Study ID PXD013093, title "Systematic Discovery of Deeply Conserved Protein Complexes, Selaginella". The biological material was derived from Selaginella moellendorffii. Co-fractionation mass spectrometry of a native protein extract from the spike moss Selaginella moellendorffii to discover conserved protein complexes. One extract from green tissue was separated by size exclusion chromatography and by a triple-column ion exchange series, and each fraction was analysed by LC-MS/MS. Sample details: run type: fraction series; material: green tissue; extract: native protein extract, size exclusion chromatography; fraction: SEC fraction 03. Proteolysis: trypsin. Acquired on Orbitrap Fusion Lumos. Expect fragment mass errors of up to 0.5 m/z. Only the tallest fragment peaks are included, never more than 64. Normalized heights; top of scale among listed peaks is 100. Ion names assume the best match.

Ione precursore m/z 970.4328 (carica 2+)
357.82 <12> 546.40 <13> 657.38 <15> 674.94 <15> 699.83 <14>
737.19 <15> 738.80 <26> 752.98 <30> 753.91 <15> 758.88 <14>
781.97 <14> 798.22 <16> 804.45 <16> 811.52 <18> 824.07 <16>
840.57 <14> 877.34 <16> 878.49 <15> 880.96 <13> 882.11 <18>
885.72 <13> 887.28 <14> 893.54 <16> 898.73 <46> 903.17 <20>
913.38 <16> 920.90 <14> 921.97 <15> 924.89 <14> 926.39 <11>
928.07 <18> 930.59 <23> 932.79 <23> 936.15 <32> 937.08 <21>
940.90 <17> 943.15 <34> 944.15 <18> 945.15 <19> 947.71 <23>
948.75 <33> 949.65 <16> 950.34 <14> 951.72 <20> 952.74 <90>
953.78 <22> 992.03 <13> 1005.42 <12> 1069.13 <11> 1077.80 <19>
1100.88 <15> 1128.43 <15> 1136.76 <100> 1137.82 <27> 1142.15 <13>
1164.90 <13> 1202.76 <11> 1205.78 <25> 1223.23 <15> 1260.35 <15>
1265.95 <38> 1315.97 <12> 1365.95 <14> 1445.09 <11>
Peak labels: b6+ at 546.40, b7-H2O+ at 657.38, y14-H2O++ at 752.98, b8+ at 804.45, y11+ at 1136.76, y11+ iso1 at 1137.82, y12+ at 1265.95
Putative peptide: DSASGQEEPQEGSFLGSSK
Est. probability: 90%
Also possible: nothing close
Elemental formula: C79H122N22O35; Precursor error: +3.5 ppm; Bonds covered: 3 of 18; Residues the ladder does not order: D1-Q6, P9-K19